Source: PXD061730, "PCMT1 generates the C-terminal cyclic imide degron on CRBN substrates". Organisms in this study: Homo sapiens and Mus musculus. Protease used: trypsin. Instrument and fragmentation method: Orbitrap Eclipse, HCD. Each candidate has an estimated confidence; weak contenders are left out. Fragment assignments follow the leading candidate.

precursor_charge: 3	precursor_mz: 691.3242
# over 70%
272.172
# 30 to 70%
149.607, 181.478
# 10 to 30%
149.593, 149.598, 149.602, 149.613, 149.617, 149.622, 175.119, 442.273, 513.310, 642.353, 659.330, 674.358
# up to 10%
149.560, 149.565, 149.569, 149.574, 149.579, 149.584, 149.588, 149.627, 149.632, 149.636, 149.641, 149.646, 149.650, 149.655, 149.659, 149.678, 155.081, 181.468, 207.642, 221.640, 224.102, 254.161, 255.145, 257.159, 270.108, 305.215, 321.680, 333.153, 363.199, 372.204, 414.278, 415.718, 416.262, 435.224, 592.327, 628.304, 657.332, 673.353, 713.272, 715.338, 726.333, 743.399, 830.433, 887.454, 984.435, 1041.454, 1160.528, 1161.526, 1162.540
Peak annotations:
| m/z | ion |
|---|---|
| 175.119 | y1+ +R |
| 272.172 | y2+ +P |
| 628.304 | y6+ |
| 715.338 | y7+ +S |
| 984.435 | y10+ +PGD |
| 1041.454 | y11+ +G |
| 442.273 | b1+ +(+304.21)-H |
| 221.640 | b1++ |
| 513.310 | b2+ +A |
| 257.159 | b2++ |
| 642.353 | b3+ +E |
| 321.680 | b3++ |
| 743.399 | b4+ +T |
| 372.204 | b4++ |
| 830.433 | b5+ +S |
| 415.718 | b5++ |
| 887.454 | b6+ +G |
| 254.161 | y2-H2O+ |
| 255.145 | y2-NH3+ |
| 363.199 | b4-H2O++ |
| 435.224 | b6-H2O++ |
| 414.278 | a1+ |
| 155.081 | int GP |
| 270.108 | int PGD |
| 305.215 | cleaved tag |
Sequence: (+304.21)-HAETSGGSGPGDSGPSDPR
Reliability: 99%
Lower-ranked matches: n/a
PTMs: a TMTpro tag on the N-terminus; Monoisotopic mass: 2070.9527 Da; Matched intensity: 43%; Bonds covered: 12 of 18; Protein match: Zinc finger CCCH domain-containing protein 4 (Zc3h4, Q6ZPZ3); Taxon: Mus musculus; Neutral mass: 2070.951 Da; Order not fixed by the main ion series: G7-S8, P10-D12, G14-D17